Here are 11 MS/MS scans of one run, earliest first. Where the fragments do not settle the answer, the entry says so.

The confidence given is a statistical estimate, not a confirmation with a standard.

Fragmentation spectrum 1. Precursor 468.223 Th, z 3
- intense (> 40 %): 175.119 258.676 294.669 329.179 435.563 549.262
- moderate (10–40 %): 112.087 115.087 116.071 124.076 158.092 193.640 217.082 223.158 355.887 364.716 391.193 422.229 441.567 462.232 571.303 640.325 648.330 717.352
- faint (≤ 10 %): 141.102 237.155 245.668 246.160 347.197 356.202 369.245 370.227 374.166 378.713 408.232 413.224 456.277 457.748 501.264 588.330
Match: (+229.16)-RSDS(+79.97)VSASER (near certain, 99%)
Precursor neutral mass: 1401.647 Da
Fragment annotation:
imm. R-NH3 112.087
y(1)-NH3 158.092
y(1) 175.119
b(1)^2 193.640
internal SE 217.082
b(2)^2 237.155
b(3)^2 294.669
b(4)-H3PO4^2 329.179
y(3)-NH3 374.166
b(5)-H3PO4^2 378.713
y(3) 391.193
b(6)-H3PO4^2 422.229
p-H3PO4^3 435.563
b(2)-NH3 456.277
b(7)-H3PO4^2 457.748
y(4) 462.232
b(8)-H3PO4^2 501.264
y(5) 549.262
b(3)-NH3 571.303
b(3) 588.330
y(6) 648.330
y(7)-H3PO4 717.352

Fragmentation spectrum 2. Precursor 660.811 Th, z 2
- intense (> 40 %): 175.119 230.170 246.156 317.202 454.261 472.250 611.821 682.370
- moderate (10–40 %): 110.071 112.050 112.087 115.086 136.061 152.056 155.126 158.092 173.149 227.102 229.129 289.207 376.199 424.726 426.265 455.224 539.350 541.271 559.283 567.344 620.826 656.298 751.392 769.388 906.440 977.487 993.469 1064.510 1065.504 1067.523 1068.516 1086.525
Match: (+229.16)-SHLDS(+79.97)PEAR (near certain, 99%)
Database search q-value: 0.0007
Precursor neutral mass: 1319.607 Da
Fragment annotation:
imm. H 110.071
imm. R-NH3 112.087
y(1)-NH3 158.092
y(1) 175.119
internal PE 227.102
y(2)-NH3 229.129
intact tag 230.170
y(2) 246.156
a(1) 289.207
b(1) 317.202
b(5)-H3PO4^2 376.199
b(6)-H3PO4^2 424.726
a(2) 426.265
b(2) 454.261
y(4)-NH3 455.224
y(4) 472.250
a(3) 539.350
y(5)-H3PO4 541.271
b(3) 567.344
p-H3PO4^2 611.821
y(6)-H3PO4 656.298
b(4) 682.370
b(5)-H3PO4 751.392
y(7)-H3PO4 769.388
y(8)-H3PO4 906.440
b(7)-H3PO4 977.487

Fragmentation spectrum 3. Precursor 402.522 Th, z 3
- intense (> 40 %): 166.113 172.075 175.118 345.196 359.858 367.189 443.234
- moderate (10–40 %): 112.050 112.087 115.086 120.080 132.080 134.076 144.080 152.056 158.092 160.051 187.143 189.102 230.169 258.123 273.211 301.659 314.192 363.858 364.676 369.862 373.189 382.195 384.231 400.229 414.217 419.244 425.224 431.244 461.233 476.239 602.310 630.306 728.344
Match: (+229.16)-DS(+79.97)SFERR (likely, 75%); or (+229.16)-DSS(+79.97)FERR (long shot, 20%)
The doubt is over which residue is modified.
Precursor neutral mass: 1204.544 Da
Fragment annotation (first sequence):
imm. R-NH3 112.087
imm. F 120.080
y(1)-NH3 158.092
y(2)^2 166.113
y(1) 175.118
intact tag 230.169
y(2)-NH3 314.192
b(1) 345.196
p-H3PO4^3 369.862
y(6)-H3PO4^2 382.195
b(2)-H3PO4 414.217
y(3)-NH3 443.234

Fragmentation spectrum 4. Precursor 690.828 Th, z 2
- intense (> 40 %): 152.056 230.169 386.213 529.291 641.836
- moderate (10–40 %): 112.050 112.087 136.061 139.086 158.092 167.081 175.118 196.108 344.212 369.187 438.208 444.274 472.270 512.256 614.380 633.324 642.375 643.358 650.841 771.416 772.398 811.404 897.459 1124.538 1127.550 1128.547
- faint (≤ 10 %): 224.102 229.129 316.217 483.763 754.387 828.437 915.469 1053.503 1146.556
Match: (+229.16)-NQGIEGS(+79.97)PGGR (near certain, 99%)
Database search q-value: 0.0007
Precursor neutral mass: 1379.641 Da
Fragment annotation:
imm. R-NH3 112.087
y(1)-NH3 158.092
y(1) 175.118
intact tag 230.169
a(1) 316.217
b(1) 344.212
y(4)-NH3 369.187
y(4) 386.213
a(2) 444.274
b(2) 472.270
y(6)-H3PO4 512.256
b(3) 529.291
a(4) 614.380
p-H3PO4^2 641.836
b(4) 642.375
b(5)-NH3 754.387
b(5) 771.416
b(6)-NH3 811.404
b(6) 828.437
b(7)-H3PO4 897.459

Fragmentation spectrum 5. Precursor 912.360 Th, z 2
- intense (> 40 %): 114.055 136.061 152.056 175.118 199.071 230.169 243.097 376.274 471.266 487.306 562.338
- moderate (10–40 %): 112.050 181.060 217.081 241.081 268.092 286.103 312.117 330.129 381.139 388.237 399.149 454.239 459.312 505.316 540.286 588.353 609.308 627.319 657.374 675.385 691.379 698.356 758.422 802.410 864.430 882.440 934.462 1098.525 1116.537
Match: (+42.01)-AESSESFTM(+15.99)ASS(+79.97)PAQR (very likely, 95%)
Precursor neutral mass: 1822.705 Da
Fragment annotation:
b(1) 114.055
y(1) 175.118
b(2) 243.097
b(3)-H2O 312.117
b(3) 330.129
b(4)-H2O 399.149
y(4)-NH3 454.239
y(4) 471.266
y(5)-H3PO4 540.286
y(6)-H3PO4 627.319
y(7)-H3PO4 698.356

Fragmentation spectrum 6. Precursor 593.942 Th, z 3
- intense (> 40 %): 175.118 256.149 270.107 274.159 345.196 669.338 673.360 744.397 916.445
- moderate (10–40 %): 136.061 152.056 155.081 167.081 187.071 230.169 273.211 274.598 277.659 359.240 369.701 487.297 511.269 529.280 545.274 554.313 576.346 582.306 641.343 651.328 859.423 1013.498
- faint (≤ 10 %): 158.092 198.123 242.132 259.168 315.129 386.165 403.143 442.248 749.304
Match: (+229.16)-DPSAS(+79.97)PGDAGEQAIR (likely, 75%); or (+229.16)-DPS(+79.97)ASPGDAGEQAIR (long shot, 20%)
The doubt is over which residue is modified.
Precursor neutral mass: 1778.804 Da
Fragment annotation (first sequence):
internal PG 155.081
y(1)-NH3 158.092
y(1) 175.118
internal DA 187.071
intact tag 230.169
internal PGD 270.107
internal GEQ 315.129
b(1) 345.196
y(3) 359.240
internal AGEQ 386.165
b(2) 442.248
y(4) 487.297
b(3)-H2O 511.269
b(3) 529.280
b(4)-H2O 582.306
b(5)-H3PO4 669.338
y(6) 673.360
y(7) 744.397
b(5)-H2O 749.304
y(8) 859.423
y(9) 916.445
y(10) 1013.498

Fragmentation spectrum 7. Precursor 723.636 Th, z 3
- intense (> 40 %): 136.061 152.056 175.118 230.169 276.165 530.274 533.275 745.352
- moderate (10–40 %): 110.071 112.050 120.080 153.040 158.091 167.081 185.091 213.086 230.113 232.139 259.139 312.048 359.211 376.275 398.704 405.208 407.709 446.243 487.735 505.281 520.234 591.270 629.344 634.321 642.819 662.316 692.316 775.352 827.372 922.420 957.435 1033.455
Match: (+229.16)-ESSET(+79.97)PDQFM(+15.99)TADETR (near certain, 98%)
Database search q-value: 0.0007
Precursor neutral mass: 2167.886 Da
Fragment annotation:
imm. F 120.080
y(1)-NH3 158.091
y(1) 175.118
internal PD-CO 185.091
internal PD 213.086
intact tag 230.169
y(2)-NH3 259.139
y(2) 276.165
b(1) 359.211
y(3) 405.208
b(2) 446.243
a(3) 505.281
y(4) 520.234
b(3) 533.275
y(5) 591.270
a(4) 634.321
b(4) 662.316
y(6) 692.316
b(5)-H3PO4 745.352
y(7)-CH4SO 775.352
y(8)-CH4SO 922.420
b(7)-H3PO4 957.435

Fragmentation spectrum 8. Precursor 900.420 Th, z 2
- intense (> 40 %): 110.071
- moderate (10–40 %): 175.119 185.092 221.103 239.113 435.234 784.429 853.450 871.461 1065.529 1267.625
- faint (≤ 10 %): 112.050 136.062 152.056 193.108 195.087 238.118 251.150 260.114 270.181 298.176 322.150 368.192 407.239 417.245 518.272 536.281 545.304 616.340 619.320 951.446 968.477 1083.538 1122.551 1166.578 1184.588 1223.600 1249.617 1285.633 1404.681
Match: (+42.01)-AALHTT(+79.97)PDSPAAQLER (likely, 80%); or (+42.01)-AALHTTPDS(+79.97)PAAQLER (long shot, 10%); or (+42.01)-AALHT(+79.97)TPDSPAAQLER (long shot, 10%)
The doubt is over which residue is modified.
Precursor neutral mass: 1798.825 Da
Fragment annotation (first sequence):
imm. H 110.071
y(1) 175.119
b(2) 185.092
internal HT-H2O 221.103
internal HT 239.113
internal LH 251.150
a(3) 270.181
b(3) 298.176
internal PAAQ 368.192
a(4) 407.239
y(3) 417.245
b(4) 435.234
b(5)-H2O 518.272
b(5) 536.281
y(4) 545.304
y(5) 616.340
b(6)-H3PO4 619.320
y(7) 784.429
y(8)-H2O 853.450
y(8) 871.461
y(9)-H2O 968.477
y(10)-H2O 1065.529
y(10) 1083.538
y(11)-H3PO4 1166.578
y(12)-H3PO4 1267.625
y(13)-H3PO4 1404.681

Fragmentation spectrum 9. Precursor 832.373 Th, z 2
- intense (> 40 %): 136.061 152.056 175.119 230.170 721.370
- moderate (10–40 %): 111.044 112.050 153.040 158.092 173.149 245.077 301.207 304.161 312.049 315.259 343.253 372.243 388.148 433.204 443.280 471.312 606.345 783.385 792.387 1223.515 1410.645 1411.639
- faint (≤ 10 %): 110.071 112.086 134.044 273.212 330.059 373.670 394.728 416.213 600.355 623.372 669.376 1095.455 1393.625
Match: (+229.16)-IQES(+79.97)FTSEEER (likely, 75%); or (+229.16)-IQESFT(+79.97)SEEER (long shot, 15%); or (+229.16)-IQESFTS(+79.97)EEER (long shot, 10%)
The doubt is over which residue is modified.
Precursor neutral mass: 1662.731 Da
Fragment annotation (first sequence):
imm. R-NH3 112.086
y(1)-NH3 158.092
y(1) 175.119
intact tag 230.170
y(2) 304.161
a(1) 315.259
b(1) 343.253
y(3) 433.204
b(2) 471.312
b(3) 600.355
b(4)-H3PO4 669.376
p-H3PO4^2 783.385
y(9)-H3PO4 1095.455
y(10)-H3PO4 1223.515

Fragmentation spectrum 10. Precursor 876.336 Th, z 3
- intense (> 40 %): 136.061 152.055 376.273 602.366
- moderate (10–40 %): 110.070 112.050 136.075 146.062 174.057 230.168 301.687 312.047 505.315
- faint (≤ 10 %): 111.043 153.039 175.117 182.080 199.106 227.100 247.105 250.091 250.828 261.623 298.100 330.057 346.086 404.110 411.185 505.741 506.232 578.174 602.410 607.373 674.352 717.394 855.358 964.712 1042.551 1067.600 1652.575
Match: (+42.01)-MDDDSYS(+79.97)HHS(+79.97)GLEYADPEK(+229.16) (long shot, 15%); or (+42.01)-MDDDSYSHHS(+79.97)GLEY(+79.97)ADPEK(+229.16) (long shot, 15%); or (+42.01)-MDDDSYS(+79.97)HHSGLEY(+79.97)ADPEK(+229.16) (long shot, 10%); or (+42.01)-MDDDS(+79.97)YS(+79.97)HHSGLEYADPEK(+229.16) (long shot, 10%)
The doubt is over which residue is modified.
Precursor neutral mass: 2625.986 Da
Fragment annotation (first sequence):
imm. H 110.070
imm. Y 136.075
a(1) 146.062
b(1) 174.057
internal PE-CO 199.106
internal PE 227.100
intact tag 230.168
y(3)^2 301.687
internal DDD 346.086
y(1) 376.273
b(3) 404.110
y(2) 505.315
y(3) 602.366
y(4) 717.394

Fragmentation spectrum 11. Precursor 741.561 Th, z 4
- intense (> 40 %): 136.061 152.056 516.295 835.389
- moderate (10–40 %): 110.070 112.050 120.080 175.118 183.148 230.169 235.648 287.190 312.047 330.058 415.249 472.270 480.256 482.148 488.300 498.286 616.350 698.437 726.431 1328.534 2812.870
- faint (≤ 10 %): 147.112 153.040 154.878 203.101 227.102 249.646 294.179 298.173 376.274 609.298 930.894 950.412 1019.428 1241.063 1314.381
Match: (+229.16)-GQTPLTEGS(+79.97)EDLDGHS(+79.97)DPEESFAR (toss-up, 50%); or (+229.16)-GQTPLT(+79.97)EGSEDLDGHS(+79.97)DPEESFAR (toss-up, 40%)
The doubt is over which residue is modified.
Precursor neutral mass: 2962.215 Da
Fragment annotation (first sequence):
imm. H 110.070
imm. F 120.080
y(1) 175.118
internal PE 227.102
intact tag 230.169
b(1) 287.190
b(2) 415.249
y(4) 480.256
a(3) 488.300
b(3)-H2O 498.286
b(3) 516.295
y(5) 609.298
a(5) 698.437
b(5) 726.431
y(7) 835.389
y(8) 950.412
y(9)-H3PO4 1019.428
y(12)-H3PO4 1328.534

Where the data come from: This sample is of Homo sapiens origin. The digestion used trypsin. Recorded on Q Exactive.